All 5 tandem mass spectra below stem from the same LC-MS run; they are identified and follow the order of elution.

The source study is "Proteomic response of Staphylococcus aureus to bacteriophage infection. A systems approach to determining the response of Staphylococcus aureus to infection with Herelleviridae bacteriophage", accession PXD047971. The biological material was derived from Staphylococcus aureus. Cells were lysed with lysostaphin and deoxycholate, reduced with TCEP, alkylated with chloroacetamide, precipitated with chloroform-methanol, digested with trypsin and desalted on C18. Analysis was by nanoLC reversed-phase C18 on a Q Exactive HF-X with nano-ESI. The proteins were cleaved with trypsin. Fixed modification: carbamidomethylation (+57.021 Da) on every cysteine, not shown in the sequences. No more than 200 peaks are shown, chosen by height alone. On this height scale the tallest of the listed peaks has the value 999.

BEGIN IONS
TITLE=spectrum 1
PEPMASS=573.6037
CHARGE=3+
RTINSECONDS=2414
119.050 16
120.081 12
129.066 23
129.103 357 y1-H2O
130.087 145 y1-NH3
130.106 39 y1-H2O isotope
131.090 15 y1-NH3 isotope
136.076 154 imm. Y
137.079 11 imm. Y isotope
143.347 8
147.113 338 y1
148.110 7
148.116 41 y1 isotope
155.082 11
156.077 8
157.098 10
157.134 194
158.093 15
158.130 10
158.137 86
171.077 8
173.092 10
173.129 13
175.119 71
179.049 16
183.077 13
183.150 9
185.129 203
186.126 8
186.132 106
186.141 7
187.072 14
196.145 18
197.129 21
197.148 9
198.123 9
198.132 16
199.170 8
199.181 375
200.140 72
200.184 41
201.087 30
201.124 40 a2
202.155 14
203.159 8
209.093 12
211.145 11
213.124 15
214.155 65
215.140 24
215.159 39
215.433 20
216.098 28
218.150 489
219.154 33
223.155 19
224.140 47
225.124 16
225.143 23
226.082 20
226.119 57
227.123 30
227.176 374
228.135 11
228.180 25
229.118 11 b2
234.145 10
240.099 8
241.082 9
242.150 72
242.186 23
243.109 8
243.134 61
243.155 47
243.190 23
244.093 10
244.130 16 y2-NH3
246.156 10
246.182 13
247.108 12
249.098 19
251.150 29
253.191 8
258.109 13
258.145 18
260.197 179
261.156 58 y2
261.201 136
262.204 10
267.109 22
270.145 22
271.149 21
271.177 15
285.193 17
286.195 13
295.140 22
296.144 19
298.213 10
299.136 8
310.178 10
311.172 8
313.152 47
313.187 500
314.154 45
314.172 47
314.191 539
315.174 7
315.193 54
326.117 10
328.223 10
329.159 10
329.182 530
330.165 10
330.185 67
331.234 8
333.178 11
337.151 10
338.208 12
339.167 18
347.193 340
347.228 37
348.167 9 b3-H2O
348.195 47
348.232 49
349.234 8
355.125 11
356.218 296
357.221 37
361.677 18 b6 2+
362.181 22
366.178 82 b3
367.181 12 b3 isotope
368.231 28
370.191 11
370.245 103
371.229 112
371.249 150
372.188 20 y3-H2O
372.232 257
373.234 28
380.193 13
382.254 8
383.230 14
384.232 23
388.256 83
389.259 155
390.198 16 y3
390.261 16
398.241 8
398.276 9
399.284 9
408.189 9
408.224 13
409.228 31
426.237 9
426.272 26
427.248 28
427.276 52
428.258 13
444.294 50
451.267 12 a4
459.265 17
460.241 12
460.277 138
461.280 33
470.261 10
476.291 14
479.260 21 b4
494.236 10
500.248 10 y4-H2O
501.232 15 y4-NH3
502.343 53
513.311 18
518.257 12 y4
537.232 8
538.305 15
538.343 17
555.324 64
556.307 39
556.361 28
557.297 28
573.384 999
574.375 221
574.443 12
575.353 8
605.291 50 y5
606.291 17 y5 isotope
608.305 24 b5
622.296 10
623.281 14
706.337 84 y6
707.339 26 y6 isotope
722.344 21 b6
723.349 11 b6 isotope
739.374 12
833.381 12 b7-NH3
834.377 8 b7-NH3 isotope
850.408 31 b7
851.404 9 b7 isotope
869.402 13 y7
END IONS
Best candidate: VEHIENQYTSQENK [0.90]
Backbone bonds with an ion: 12 of 13
Order not shown by the fragments: V1-E2

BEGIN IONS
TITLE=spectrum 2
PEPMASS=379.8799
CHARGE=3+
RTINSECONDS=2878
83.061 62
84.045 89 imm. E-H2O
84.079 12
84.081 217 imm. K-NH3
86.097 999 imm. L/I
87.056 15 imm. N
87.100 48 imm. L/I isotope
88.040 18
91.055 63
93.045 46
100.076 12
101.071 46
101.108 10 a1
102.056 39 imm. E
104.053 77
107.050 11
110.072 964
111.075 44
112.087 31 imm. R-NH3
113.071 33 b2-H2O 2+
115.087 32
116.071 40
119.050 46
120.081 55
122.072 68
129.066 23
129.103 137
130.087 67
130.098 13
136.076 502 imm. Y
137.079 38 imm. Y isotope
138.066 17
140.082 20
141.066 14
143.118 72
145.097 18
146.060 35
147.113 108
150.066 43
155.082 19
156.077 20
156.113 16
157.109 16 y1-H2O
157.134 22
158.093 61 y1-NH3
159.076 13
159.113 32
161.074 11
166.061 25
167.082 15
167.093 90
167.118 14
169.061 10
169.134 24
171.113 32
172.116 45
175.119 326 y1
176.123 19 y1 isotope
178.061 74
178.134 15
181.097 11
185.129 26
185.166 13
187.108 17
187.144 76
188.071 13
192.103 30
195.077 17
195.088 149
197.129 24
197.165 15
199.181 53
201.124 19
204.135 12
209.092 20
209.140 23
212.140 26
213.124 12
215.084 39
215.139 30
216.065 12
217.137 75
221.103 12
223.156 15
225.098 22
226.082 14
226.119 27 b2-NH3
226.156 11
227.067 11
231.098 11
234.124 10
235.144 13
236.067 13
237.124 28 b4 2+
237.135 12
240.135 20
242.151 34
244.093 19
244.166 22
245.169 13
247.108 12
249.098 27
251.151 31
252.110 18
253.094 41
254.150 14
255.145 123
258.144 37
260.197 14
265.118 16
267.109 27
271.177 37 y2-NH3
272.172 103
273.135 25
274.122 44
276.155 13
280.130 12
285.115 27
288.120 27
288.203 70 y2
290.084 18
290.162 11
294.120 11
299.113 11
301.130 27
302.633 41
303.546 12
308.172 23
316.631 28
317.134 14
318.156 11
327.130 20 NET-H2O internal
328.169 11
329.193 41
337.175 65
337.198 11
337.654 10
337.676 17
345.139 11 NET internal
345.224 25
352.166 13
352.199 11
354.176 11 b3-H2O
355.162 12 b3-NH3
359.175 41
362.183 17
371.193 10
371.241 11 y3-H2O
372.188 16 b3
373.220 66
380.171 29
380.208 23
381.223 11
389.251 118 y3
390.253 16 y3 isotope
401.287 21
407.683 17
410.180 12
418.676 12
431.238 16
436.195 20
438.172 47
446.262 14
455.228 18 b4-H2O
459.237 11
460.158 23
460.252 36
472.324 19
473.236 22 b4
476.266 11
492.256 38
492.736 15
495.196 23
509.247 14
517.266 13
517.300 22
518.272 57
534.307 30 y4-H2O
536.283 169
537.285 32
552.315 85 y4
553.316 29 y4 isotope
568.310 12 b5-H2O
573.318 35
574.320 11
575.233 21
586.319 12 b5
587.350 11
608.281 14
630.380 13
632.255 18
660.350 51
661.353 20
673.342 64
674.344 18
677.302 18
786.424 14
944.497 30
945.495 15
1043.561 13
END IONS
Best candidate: KNETLYTIR [0.99]
Backbone bonds with an ion: 6 of 8
Protein: Putative zinc metalloprotease SAV1262 (SAV1262, P63332)
Position in protein: 52-60
Order not shown by the fragments: K1-E3

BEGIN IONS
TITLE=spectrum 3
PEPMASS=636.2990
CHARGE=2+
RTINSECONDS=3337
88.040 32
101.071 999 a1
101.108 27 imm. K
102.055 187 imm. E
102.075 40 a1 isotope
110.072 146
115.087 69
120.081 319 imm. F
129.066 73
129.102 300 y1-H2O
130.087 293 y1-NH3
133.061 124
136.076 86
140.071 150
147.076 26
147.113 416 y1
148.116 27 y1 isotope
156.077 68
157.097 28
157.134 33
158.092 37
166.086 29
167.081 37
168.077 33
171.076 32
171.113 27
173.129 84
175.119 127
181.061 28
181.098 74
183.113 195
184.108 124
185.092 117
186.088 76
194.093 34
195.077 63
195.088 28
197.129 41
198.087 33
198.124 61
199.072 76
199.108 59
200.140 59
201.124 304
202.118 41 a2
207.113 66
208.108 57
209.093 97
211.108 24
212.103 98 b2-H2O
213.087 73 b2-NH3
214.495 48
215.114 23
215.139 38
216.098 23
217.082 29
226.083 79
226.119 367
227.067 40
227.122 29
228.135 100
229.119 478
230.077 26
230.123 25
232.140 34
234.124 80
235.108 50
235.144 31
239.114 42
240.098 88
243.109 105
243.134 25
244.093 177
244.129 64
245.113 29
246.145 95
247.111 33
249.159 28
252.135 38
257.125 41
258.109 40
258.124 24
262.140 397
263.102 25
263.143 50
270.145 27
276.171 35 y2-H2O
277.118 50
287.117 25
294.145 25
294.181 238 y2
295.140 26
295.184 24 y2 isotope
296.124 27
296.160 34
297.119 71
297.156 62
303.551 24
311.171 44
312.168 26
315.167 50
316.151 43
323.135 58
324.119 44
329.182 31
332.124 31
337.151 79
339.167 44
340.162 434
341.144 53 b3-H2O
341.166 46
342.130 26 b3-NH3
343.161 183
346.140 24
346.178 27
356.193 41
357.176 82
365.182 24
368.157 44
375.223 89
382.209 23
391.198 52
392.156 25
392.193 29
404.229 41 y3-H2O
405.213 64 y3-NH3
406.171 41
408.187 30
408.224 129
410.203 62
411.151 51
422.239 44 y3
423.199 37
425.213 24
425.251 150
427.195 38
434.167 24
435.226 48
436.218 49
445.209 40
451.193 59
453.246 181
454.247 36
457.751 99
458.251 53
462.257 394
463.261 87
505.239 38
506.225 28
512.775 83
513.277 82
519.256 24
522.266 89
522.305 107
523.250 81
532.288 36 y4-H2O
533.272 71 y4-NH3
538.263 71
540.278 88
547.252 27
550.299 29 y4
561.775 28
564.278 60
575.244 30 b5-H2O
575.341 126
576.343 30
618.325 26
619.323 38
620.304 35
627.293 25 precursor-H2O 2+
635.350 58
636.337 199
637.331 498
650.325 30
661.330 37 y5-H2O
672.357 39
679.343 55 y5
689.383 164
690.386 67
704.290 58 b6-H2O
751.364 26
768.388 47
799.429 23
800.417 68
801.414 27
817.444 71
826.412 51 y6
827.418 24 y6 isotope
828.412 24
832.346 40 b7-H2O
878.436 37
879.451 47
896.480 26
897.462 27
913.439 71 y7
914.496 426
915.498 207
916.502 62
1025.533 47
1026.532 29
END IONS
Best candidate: QTESFEQQFK [0.99]
Backbone bonds with an ion: 7 of 9
Order not shown by the fragments: Q1-E3

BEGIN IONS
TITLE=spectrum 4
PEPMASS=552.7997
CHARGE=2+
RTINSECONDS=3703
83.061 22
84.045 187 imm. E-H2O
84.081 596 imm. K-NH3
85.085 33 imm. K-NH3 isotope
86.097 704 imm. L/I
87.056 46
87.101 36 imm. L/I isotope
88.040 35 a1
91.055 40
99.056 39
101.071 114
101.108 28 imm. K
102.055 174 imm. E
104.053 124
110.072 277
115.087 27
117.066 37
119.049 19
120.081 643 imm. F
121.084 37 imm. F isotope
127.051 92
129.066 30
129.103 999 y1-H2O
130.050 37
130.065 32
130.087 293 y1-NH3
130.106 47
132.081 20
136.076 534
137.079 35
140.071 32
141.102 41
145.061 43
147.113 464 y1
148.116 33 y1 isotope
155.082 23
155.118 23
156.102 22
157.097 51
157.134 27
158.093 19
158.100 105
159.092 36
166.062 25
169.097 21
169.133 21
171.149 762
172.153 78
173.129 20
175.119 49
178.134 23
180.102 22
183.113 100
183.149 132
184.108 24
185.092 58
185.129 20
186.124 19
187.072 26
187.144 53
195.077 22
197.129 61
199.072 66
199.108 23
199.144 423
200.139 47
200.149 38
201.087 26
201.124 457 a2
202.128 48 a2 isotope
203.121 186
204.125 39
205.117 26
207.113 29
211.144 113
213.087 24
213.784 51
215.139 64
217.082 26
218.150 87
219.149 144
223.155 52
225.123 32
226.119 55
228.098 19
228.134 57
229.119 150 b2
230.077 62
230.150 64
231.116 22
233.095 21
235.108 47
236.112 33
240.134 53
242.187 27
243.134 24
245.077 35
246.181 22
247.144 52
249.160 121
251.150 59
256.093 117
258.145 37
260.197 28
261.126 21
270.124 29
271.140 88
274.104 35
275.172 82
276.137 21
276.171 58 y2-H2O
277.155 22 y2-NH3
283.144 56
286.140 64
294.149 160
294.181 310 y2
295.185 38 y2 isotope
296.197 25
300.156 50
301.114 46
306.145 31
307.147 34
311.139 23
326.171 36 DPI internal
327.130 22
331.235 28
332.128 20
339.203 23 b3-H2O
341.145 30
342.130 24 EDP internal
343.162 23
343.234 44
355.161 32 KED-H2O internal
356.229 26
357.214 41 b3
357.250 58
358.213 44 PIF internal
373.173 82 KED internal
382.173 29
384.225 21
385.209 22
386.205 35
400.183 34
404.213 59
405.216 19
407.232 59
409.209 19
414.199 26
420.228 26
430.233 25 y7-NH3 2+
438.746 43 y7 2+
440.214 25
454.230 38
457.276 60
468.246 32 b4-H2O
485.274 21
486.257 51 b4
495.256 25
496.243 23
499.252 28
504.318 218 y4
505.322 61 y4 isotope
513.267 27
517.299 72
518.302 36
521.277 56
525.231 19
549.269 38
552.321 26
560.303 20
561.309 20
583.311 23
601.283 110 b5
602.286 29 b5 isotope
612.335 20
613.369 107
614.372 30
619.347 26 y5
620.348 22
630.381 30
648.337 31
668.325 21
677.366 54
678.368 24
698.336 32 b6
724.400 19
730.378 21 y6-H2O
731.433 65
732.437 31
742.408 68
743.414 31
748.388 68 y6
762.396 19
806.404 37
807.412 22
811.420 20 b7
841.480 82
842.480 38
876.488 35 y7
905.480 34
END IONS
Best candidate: DLKEDPIFK [0.99]
Backbone bonds with an ion: 7 of 8
Order not shown by the fragments: D1-L2
Apparently also in the isolation window: VVVEGVNIM(ox)K (2+), giving b2 = 199.14, y2 = 294.15, y3 = 407.23, y4 = 521.28, y5 = 620.35, y6 = 677.37, y7 = 806.40, y8 = 905.48

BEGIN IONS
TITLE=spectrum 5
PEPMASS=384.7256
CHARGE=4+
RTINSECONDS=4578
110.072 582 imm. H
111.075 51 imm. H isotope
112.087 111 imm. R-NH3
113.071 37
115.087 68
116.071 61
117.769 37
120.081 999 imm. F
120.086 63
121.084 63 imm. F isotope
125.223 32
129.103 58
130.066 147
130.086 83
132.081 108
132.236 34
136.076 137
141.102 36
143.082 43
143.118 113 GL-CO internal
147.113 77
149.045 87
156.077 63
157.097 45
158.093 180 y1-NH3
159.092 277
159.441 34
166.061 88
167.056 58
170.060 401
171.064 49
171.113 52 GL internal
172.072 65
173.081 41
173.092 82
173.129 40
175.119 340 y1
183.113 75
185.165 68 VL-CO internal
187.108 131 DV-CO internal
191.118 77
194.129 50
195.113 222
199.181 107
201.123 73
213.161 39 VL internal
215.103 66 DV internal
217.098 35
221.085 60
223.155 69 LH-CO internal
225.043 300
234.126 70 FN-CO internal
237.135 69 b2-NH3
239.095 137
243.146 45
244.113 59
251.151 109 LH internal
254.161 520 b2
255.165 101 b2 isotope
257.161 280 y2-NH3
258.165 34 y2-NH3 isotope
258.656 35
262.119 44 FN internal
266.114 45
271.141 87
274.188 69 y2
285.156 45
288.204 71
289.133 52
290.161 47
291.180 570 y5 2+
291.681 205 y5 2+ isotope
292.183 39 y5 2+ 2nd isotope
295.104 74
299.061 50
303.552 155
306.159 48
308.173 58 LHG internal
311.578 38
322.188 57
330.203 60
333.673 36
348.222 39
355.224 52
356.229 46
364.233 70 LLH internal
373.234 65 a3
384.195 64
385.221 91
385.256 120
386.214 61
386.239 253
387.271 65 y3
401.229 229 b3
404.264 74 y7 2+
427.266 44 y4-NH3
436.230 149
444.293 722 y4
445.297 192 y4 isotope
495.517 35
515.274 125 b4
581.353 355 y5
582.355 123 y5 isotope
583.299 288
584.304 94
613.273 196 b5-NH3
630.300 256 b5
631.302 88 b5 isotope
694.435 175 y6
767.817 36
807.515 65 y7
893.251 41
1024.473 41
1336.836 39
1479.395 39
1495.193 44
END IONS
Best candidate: RPFNDVLLHGLVR [0.99]
Backbone bonds with an ion: 11 of 12
Protein: Valine--tRNA ligase (valS, Q931Q1)
Position in protein: 502-514
Order not shown by the fragments: R1-P2